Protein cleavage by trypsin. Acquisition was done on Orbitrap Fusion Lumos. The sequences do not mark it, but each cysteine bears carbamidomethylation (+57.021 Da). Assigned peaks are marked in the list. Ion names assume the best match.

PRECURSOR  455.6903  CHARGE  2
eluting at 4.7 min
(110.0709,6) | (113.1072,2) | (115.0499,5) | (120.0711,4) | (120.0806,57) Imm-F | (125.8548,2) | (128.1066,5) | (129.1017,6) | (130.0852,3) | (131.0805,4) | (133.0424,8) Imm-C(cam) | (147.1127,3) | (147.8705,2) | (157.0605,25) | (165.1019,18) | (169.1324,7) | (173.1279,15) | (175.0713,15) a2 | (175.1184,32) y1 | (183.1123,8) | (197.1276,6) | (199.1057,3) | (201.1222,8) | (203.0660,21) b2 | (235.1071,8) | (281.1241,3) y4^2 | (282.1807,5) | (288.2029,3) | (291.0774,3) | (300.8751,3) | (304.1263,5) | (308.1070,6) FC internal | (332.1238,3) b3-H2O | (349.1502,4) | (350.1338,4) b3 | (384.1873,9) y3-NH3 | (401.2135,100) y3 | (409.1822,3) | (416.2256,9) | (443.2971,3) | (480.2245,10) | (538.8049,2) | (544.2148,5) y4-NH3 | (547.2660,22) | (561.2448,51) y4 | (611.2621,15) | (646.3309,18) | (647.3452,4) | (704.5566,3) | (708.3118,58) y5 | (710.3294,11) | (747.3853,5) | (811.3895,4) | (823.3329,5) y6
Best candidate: SDFCPER - 99%
PTMs: only the fixed ones | Calculated monoisotopic mass: 909.3651 Da | Backbone bonds with an ion: 5 of 6 | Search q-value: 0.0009 | Precursor neutral mass: 909.366 Da